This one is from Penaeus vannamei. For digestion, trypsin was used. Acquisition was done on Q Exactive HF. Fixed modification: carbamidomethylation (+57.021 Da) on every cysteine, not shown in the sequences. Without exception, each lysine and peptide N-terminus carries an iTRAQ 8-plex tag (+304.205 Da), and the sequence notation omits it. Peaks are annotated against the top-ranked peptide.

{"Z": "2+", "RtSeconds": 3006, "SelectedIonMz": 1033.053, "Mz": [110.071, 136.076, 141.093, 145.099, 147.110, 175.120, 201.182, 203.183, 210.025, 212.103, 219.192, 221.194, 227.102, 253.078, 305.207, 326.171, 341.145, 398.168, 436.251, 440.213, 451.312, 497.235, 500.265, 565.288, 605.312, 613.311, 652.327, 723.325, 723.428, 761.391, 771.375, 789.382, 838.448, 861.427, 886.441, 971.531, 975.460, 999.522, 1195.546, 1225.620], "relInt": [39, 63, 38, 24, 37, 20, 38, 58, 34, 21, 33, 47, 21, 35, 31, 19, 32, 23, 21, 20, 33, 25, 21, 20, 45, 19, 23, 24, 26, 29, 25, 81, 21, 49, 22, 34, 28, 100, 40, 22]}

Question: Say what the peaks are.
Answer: 436.25 is b1 | 565.29 is b2 | 652.33 is b3 | 789.38 is b4 | 886.44 is b5 | 999.52 is b6 | 1225.62 is b8 | 613.31 is b8(2+) | 861.43 is b13(2+) | 771.38 is b4-18 | 761.39 is a4 | 971.53 is a6 | 326.17 is internal PEV | 341.15 is internal PNE | 398.17 is internal GPNE | 440.21 is internal PNEV | 110.07 is immonium H

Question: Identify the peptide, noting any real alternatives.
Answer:
1. MESHPIPEVGPNEVLL: 99%